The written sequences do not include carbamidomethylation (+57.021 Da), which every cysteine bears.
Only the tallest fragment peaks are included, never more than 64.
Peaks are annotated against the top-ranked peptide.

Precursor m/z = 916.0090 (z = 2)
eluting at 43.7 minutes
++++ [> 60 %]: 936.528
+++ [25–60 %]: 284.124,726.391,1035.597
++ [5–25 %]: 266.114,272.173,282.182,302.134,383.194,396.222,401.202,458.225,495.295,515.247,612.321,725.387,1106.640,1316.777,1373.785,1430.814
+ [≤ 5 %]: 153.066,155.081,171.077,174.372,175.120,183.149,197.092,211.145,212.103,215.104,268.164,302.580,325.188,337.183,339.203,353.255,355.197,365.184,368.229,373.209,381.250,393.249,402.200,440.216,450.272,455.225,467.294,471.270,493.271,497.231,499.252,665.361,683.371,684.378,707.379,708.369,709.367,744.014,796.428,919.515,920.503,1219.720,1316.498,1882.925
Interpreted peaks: 175.120 -> y1+, 272.173 -> y2+, 471.270 -> y4+, 726.391 -> y7+, 936.528 -> y9+, 1035.597 -> y10+, 1106.640 -> y11+, 1219.720 -> y12+, 1316.777 -> y13+, 1373.785 -> y14+, 1430.814 -> y15+, 215.104 -> b2+, 302.134 -> b3+, 401.202 -> b4+, 458.225 -> b5+, 515.247 -> b6+, 725.387 -> b8+, 796.428 -> b9+, 709.367 -> y7-NH3+, 197.092 -> b2-H2O+, 284.124 -> b3-H2O+, 383.194 -> b4-H2O+, 440.216 -> b5-H2O+, 497.231 -> b6-H2O+, 707.379 -> b8-H2O+, 373.209 -> a4+, 155.081 -> internal GP, 183.149 -> internal PL-CO, 211.145 -> internal PL, 212.103 -> internal GGP, 268.164 -> internal GPL, 282.182 -> internal PLA, 325.188 -> internal GGPL, 339.203 -> internal GPLA, 381.250 -> internal PLAV, 455.225 -> internal PGTAQ
Potential peptides: {"(ac)-ATSVGGPLAVPIPGTAQPR": "99%"}
Formula: C81H135N23O25
Precursor mass error: +1.9 ppm
Matched intensity: 82%
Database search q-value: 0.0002
From protein: Uncharacterized protein (BN1205_033810, A0A125YIU6)
Neutral mass: 1830.003 Da
Order not fixed by the main ion series: A1-T2, P11-I12, P13-T15, A16-Q17

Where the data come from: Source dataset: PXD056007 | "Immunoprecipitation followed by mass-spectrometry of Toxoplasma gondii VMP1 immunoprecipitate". In terms of species, the sample is from Toxoplasma gondii RH. Experimental condition: strain: RH TIR1; material: tachyzoites grown in human foreskin fibroblasts; genotype: VMP1 auxin-inducible degron, HA-tagged; treatment: no auxin (IAA); time: 48 h post-infection; extract: anti-HA immunoprecipitate. Peptides were produced with trypsin as the protease. MS/MS on Q Exactive HF, fragmentation by HCD.